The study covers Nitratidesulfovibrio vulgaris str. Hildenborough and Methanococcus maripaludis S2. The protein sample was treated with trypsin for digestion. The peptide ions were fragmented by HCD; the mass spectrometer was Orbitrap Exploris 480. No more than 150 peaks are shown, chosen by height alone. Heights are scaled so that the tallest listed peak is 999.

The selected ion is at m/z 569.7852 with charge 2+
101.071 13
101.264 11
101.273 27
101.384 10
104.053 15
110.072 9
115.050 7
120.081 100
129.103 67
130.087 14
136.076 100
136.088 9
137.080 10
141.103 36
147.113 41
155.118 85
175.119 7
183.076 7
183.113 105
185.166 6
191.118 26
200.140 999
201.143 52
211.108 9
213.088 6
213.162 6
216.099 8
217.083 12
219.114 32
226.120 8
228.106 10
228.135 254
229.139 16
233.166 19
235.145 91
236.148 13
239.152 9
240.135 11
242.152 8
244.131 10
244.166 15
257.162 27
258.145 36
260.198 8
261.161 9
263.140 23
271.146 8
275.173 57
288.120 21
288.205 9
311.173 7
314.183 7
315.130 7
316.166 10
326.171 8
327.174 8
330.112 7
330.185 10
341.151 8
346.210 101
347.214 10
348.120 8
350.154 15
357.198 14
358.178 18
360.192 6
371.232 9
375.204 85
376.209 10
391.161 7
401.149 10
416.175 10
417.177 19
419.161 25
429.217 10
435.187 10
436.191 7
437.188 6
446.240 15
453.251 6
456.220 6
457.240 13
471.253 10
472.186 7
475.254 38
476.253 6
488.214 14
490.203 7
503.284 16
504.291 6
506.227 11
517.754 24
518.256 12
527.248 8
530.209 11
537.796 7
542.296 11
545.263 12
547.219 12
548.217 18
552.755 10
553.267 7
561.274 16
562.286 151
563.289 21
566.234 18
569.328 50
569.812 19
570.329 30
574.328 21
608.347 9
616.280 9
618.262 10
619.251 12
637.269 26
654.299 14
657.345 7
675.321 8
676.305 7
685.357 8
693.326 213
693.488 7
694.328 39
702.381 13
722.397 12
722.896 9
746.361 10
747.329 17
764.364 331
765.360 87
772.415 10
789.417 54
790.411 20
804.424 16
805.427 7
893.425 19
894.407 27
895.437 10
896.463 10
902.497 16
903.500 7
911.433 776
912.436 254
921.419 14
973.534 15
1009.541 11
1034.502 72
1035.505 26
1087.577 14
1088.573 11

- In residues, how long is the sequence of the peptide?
  Its length is 10 residues.

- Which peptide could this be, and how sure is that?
    NIFAMSEAQK - 0.99

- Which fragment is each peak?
  101.071 -> imm Q; 104.053 -> imm M; 120.081 -> imm F; 129.103 -> y1-H2O+; 130.087 -> y1-NH3+; 147.113 -> y1+; 191.118 -> int FA-CO; 200.140 -> a2+; 201.143 -> a2+ isotope; 211.108 -> b2-NH3+; 217.083 -> int SE; 219.114 -> int FA; 228.135 -> b2+; 229.139 -> b2+ isotope; 233.166 -> int IF-CO; 257.162 -> y2-H2O+; 258.145 -> y2-NH3+; 261.161 -> int IF; 275.173 -> y2+; 288.120 -> int SEA; 346.210 -> y3+; 347.214 -> y3+ isotope; 350.154 -> int FAM; 358.178 -> b3-NH3+; 375.204 -> b3+; 376.209 -> b3+ isotope; 419.161 -> int AMSE; 429.217 -> b4-NH3+; 437.188 -> int FAMS; 446.240 -> b4+; 456.220 -> y8++; 457.240 -> y4-H2O+; 475.254 -> y4+; 476.253 -> y4+ isotope; 545.263 -> y5-NH3+; 561.274 -> precursor-NH3++; 562.286 -> y5+; 563.289 -> y5+ isotope; 675.321 -> y6-H2O+; 676.305 -> y6-NH3+; 693.326 -> y6+; 694.328 -> y6+ isotope; 764.364 -> y7+; 893.425 -> y8-H2O+; 894.407 -> y8-NH3+; 911.433 -> y8+; 912.436 -> y8+ isotope
Likely interfering peptide: YVLDKNALSQADQLK, charge 3, m/z 569.31; its peaks: 260.198 -> y2+; 263.140 -> b2+; 503.284 -> y4+; 702.381 -> y6+; 789.417 -> y7+; 804.424 -> b7+; 902.497 -> y8+; 973.534 -> y9+; 1087.577 -> y10+